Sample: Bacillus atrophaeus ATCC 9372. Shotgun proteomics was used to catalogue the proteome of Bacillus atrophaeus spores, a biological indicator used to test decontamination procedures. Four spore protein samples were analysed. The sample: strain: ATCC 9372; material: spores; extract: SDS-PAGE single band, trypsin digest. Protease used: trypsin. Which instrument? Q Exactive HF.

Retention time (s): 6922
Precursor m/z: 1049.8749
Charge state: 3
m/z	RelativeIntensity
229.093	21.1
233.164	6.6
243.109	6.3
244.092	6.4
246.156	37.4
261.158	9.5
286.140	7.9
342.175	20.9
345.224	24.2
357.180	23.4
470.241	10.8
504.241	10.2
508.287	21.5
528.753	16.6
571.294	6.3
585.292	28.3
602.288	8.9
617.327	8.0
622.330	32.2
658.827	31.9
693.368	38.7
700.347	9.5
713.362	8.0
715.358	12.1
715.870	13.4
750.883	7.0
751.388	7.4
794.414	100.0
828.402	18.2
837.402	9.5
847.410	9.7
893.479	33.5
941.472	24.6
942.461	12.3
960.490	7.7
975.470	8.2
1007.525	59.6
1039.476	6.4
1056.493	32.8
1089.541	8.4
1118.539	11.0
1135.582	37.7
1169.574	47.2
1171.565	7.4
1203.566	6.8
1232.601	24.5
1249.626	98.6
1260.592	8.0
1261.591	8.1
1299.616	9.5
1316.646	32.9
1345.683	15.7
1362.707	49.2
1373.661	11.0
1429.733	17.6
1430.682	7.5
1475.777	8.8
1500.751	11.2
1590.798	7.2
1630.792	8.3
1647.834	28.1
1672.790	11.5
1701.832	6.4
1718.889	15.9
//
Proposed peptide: NNLQKDDIDLFLAGDLLNQNVTANYVAR (99%)
Theoretical neutral mass: 3146.5996 Da | Precursor mass error: +1.0 ppm | Matched intensity: 87% | Cleavages seen: 23 of 27 | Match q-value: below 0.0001 | Protein: Stage V sporulation protein AD (BATR1942_09985, A0ABM5LYG5) | Protein positions: 70-97 | Taxon: Bacillus atrophaeus | Observed mass: 3146.603 Da | Residues the ladder does not order: K5-D6, D7-I8, A27-R28
What each peak is: b(2) = 229.093, int LF-CO = 233.164, int NQ = 243.109, int AGD = 244.092, y(2) = 246.156, int LF = 261.158, int GDL = 286.140, b(3) = 342.175, y(3) = 345.224, b(6)++ = 357.180, b(4) = 470.241, y(4) = 508.287, b(9)++ = 528.753, b(10)++ = 585.292, y(5) = 622.330, b(11)++ = 658.827, y(6) = 693.368, b(6) = 713.362, b(12)++ = 715.358, b(13)++ = 750.883, b(13)++ isotope = 751.388, y(7) = 794.414, b(15)-NH3++ = 828.402, y(8) = 893.479, b(8) = 941.472, y(9) = 1007.525, b(9)-NH3 = 1039.476, b(9) = 1056.493, y(10)-NH3 = 1118.539, y(10) = 1135.582, b(10) = 1169.574, y(11)-NH3 = 1232.601, y(11) = 1249.626, b(11)-NH3 = 1299.616, b(11) = 1316.646, y(12)-NH3 = 1345.683, y(12) = 1362.707, b(12) = 1429.733, y(13) = 1475.777, b(13) = 1500.751, y(14) = 1590.798, y(15)-NH3 = 1630.792, y(15) = 1647.834, b(15) = 1672.790, y(16)-NH3 = 1701.832, y(16) = 1718.889